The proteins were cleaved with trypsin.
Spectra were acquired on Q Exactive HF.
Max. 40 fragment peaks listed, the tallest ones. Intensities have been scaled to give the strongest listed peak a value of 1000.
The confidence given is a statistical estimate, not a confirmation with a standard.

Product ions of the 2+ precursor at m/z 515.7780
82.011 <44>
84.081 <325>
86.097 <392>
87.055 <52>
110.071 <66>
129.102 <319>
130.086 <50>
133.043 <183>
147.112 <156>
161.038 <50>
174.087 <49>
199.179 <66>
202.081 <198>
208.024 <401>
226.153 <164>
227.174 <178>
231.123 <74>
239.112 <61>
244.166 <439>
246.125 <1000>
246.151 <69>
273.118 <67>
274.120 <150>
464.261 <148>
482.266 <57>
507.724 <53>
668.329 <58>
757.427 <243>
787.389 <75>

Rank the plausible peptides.
C[Carbamidomethyl]IFKHTPK, very high

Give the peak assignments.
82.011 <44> [unknown]
84.081 <325> [immonium K-NH3]
86.097 <392> [immonium L/I]
87.055 <52> [unknown]
110.071 <66> [immonium H]
129.102 <319> [y1-H2O]
130.086 <50> [y1-NH3]
133.043 <183> [a1]
147.112 <156> [y1]
161.038 <50> [unknown]
174.087 <49> [unknown]
199.179 <66> [unknown]
202.081 <198> [unknown]
208.024 <401> [unknown]
226.153 <164> [y2-H2O]
227.174 <178> [unknown]
231.123 <74> [unknown]
239.112 <61> [int. HT]
244.166 <439> [y2]
246.125 <1000> [a2]
246.151 <69> [unknown]
273.118 <67> [unknown]
274.120 <150> [b2]
464.261 <148> [y4-H2O]
482.266 <57> [y4]
507.724 <53> [unknown]
668.329 <58> [b5-H2O]
757.427 <243> [y6]
787.389 <75> [b6]

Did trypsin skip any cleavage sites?
1 left uncut: after K4.